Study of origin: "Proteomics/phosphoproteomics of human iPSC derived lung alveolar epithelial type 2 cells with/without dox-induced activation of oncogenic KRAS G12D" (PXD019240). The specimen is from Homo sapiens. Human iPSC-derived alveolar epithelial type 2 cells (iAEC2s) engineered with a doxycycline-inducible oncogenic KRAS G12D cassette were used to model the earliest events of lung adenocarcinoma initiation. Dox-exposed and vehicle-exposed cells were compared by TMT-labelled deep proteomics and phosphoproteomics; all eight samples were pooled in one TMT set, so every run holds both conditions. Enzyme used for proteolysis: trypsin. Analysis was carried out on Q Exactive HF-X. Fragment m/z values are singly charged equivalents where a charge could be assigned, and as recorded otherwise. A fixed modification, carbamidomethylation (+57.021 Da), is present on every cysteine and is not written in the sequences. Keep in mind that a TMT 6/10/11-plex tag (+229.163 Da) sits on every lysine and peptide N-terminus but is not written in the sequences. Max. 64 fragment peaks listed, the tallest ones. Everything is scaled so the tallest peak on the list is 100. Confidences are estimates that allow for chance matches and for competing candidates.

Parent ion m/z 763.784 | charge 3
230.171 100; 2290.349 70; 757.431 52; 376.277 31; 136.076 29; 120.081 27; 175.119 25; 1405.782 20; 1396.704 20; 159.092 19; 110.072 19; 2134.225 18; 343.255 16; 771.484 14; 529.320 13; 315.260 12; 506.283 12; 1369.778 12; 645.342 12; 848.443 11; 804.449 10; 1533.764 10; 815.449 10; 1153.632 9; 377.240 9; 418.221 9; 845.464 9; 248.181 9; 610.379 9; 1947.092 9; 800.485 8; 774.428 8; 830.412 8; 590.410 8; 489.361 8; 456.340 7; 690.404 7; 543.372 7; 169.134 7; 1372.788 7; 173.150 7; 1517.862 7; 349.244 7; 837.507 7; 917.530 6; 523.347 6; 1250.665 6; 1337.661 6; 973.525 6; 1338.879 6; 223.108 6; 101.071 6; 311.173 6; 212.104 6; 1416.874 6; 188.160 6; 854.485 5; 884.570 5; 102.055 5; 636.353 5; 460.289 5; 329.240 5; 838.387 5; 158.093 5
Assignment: ILSVELPKIYQEGWR
Match confidence: 99%
Mods: only the fixed ones
Calculated monoisotopic mass: 2288.3298 Da
Matched intensity: 37%
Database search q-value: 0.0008
Protein match: DNA replication complex GINS protein PSF3 (GINS3, Q9BRX5)
Species: Homo sapiens
Peak annotations: {"175.119": "y1", "418.221": "y3", "838.387": "y6", "1405.782": "y9", "1947.092": "y14", "343.255": "b1", "456.340": "b2", "543.372": "b3", "771.484": "b5", "884.570": "b6", "1338.879": "b8", "158.093": "y1-NH3", "815.449": "y11-H2O^2+", "315.260": "a1", "101.071": "immonium Q", "102.055": "immonium E", "136.076": "immonium Y", "159.092": "immonium W", "230.171": "tag ion"}